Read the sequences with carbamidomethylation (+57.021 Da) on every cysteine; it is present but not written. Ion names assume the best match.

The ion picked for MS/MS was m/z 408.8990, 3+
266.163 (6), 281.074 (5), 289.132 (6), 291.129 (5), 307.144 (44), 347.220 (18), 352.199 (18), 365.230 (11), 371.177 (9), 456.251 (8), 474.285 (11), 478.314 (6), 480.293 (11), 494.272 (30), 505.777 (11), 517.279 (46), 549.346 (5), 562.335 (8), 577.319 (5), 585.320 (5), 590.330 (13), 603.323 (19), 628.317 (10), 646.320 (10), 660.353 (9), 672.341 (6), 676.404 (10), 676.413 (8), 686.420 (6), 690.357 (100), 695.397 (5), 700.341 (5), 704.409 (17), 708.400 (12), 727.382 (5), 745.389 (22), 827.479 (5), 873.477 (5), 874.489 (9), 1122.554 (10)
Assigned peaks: y4 at 517.279; y2 at 307.144; internal HKVE at 494.272; y6 at 745.389; b3 at 352.199; b6 at 708.400; b4 at 480.293; y8^2 at 505.777; internal HKV at 365.230; y5-18 at 628.317; y5 at 646.320; b5-17 at 562.335; internal IHKV at 478.314; y2-18 at 289.132; y7 at 873.477; y6-18 at 727.382
Best candidate: TIHKVEPICK
How sure: 50%
Could also be: TIHKVEPLCK (50%)
These differ only by I and L, which have the same mass.
Measured neutral mass: 1223.675 Da

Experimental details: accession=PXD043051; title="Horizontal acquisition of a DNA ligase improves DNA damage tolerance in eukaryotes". Sample source (organism): Adineta vaga. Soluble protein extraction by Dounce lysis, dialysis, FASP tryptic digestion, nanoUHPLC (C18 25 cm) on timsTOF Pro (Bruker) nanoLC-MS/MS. The sample: material: whole animal soluble protein extract. Protease for the digest: trypsin. MS instrument: timsTOF Pro.